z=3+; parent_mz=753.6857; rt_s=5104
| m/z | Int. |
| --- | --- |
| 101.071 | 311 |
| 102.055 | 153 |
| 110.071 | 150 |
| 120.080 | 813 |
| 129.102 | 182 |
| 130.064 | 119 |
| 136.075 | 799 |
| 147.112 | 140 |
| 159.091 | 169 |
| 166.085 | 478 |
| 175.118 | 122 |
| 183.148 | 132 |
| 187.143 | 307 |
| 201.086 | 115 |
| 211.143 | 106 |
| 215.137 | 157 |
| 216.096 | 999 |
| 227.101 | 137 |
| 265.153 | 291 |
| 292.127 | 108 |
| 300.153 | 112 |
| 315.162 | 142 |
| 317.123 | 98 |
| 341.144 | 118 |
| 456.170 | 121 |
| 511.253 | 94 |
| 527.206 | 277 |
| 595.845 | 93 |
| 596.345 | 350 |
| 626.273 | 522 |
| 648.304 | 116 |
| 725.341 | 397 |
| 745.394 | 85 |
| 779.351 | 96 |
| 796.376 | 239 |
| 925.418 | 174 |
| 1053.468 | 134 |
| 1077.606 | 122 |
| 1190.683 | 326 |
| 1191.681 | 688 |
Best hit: DPQDAVVAEQYMK(+114.04)NYQVF
Certainty: confident, 99%
Other candidates: none in contention
Mods: a diglycine remnant of ubiquitin on K13; Formula: C100H147N25O33S; Share of listed intensity explained: 52%; Source protein: Ubiquitin-conjugating enzyme E2 27 (UBC27, Q9FI61); Position in protein: 120-137; Species: Arabidopsis thaliana
Identified fragments:
imm(Q) 101.071
imm(E) 102.055
imm(F) 120.080
imm(Y) 136.075
y1 166.085
int AE 201.086
y2 265.153
int QY 292.127
int VAE 300.153
b3 341.144
b4 456.170
b5 527.206
b6 626.273
int K(+114.04)NYQ 648.304
b7 725.341
b8-17 779.351
b8 796.376
b9 925.418

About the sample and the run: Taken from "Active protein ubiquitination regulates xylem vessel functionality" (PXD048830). Sample species: Arabidopsis thaliana. The sample: material: seedling; treatment: dexamethasone (DEX); dose: 10 uM; time: 6 h; medium: Murashige and Skoog medium; extract: ubiquitin remnant (K-ε-GG) peptide immunoprecipitation. For digestion, trypsin was used. MS2 spectra: HCD, acquired on Q Exactive Plus.